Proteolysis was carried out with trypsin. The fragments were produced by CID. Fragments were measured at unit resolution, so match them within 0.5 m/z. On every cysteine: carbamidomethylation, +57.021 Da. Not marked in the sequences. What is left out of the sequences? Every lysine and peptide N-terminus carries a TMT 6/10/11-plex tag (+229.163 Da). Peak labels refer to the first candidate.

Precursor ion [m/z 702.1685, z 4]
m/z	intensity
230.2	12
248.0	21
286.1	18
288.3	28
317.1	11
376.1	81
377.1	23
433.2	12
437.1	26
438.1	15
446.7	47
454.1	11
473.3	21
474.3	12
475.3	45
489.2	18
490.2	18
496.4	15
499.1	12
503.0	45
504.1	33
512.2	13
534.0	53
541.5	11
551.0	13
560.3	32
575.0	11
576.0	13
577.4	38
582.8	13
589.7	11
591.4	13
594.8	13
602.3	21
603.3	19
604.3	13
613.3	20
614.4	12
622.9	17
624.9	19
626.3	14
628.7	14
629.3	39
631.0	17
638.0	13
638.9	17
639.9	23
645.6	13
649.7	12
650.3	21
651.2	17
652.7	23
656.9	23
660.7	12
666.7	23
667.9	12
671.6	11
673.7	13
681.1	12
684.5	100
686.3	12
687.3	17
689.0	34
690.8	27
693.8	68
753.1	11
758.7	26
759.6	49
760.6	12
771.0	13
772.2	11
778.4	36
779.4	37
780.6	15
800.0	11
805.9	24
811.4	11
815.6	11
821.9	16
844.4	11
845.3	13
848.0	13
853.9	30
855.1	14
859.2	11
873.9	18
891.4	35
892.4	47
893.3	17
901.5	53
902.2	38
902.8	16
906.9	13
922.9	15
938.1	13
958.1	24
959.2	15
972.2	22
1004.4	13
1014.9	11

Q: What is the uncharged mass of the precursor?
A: 2804.645 Da, i.e. (m/z − 1.00728) × 4.

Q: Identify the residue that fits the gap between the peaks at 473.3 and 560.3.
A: The difference is 87.0, which corresponds to serine (S), residue mass 87.0.

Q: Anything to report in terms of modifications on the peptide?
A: Nope.

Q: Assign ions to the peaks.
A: 376.1 y_1; 473.3 y_2; 560.3 y_3; 1004.4 y_7; 503.0 y_7^2+; 778.4 b_5; 901.5 b_16^2+; 377.1 y_1 M+1

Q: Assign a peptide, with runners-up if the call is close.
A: RVPVPTSHSGSLALGLPHLPSPK (98%)

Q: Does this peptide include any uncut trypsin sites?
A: The peptide has 1, after R1.

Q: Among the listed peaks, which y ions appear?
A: y1, y2, y3 and y7.

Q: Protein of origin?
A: Coiled-coil domain-containing protein 28B (CCDC28B, Q9BUN5), residues 26 to 48.